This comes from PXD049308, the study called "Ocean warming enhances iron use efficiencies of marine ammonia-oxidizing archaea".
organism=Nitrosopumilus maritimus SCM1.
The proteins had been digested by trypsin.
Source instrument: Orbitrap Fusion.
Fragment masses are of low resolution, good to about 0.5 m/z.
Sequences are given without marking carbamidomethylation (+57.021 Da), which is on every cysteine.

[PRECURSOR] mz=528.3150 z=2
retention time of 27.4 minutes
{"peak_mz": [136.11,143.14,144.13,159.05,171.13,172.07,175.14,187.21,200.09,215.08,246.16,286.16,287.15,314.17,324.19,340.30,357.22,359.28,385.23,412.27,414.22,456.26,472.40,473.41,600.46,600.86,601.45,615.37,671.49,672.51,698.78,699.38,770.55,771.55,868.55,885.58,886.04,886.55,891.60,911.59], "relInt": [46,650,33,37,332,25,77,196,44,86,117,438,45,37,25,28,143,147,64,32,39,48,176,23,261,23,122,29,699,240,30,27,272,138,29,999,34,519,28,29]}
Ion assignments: 175.14 [y1]; 246.16 [y2]; 359.28 [y3]; 472.40 [y4]; 600.46 [y5]; 671.49 [y6]; 770.55 [y7]; 885.58 [y8]; 171.13 [b2]; 286.16 [b3]; 385.23 [b4]; 456.26 [b5]; 868.55 [y8-NH3]; 143.14 [a2]; 357.22 [a4]; 473.41 [y4 13C]; 672.51 [y6 13C]; 771.55 [y7 13C]
Candidate: AVDVAQIIAR - 99%
Molecular formula: C46H82N14O14; Error: +1.8 ppm; Matched intensity: 76%; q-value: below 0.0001